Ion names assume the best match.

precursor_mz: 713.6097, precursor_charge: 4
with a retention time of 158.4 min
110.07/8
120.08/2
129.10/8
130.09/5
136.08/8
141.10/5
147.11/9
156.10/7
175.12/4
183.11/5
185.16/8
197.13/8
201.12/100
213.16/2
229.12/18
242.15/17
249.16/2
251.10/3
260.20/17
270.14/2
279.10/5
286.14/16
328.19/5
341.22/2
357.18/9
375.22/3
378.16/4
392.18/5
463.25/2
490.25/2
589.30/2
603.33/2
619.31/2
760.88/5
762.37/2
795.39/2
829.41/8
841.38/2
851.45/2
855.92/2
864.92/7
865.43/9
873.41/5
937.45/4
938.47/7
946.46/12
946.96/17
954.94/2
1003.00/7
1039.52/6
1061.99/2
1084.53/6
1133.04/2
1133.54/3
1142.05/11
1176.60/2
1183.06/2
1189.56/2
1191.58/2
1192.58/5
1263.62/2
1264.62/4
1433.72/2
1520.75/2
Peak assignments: 110.07 (imm H), 120.08 (imm F), 129.10 (y1-H2O), 130.09 (y1-NH3), 136.08 (imm Y), 147.11 (y1), 185.16 (int. LV-CO), 201.12 (a2), 213.16 (int. LV), 229.12 (b2), 242.15 (int. IGA), 251.10 (int. DY-CO), 260.20 (y2), 279.10 (int. DY), 286.14 (b3), 328.19 (int. LVD), 341.22 (int. GALV), 357.18 (b4), 375.22 (y3), 378.16 (int. VDY), 392.18 (int. DYI), 490.25 (y4), 603.33 (y5), 760.88 (y14^2), 829.41 (y15^2), 851.45 (y7), 855.92 (y16-H2O^2), 864.92 (y16^2), 865.43 (y16^2 13C), 937.45 (y17-H2O^2), 938.47 (y8), 946.46 (y17^2), 946.96 (y17^2 13C), 1003.00 (y18^2), 1039.52 (y9), 1084.53 (y19^2), 1133.04 (y20-H2O^2), 1133.54 (y20-NH3^2), 1142.05 (y20^2), 1176.60 (y10), 1183.06 (y21-NH3^2), 1191.58 (y21^2), 1263.62 (y11), 1433.72 (y13), 1520.75 (y14)
Best match: DIGALVDYIYAHSGISHTSTFLDDLK
Estimated confidence: almost certain, 99%
Modified residues: none | Formula: C129H195N31O42 | Backbone bonds with an ion: 22 of 25 | Precursor neutral mass: 2850.410 Da | Residues the ladder does not order: D1-I2, G14-I15, T20-F21

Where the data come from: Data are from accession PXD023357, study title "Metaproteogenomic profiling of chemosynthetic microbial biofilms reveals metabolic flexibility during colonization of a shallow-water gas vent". The sample: organism: microbial mat metagenome (Epsilon- and Gammaproteobacteria); material: filamentous microbial biofilm; setting: shallow-water marine gas vent, about 3 m depth; extract: total protein, Laemmli buffer and urea, in-gel trypsin digest; method: label-free nanoLC-MS/MS, C18, Q Exactive HF, data-dependent acquisition. Digestion protease: trypsin.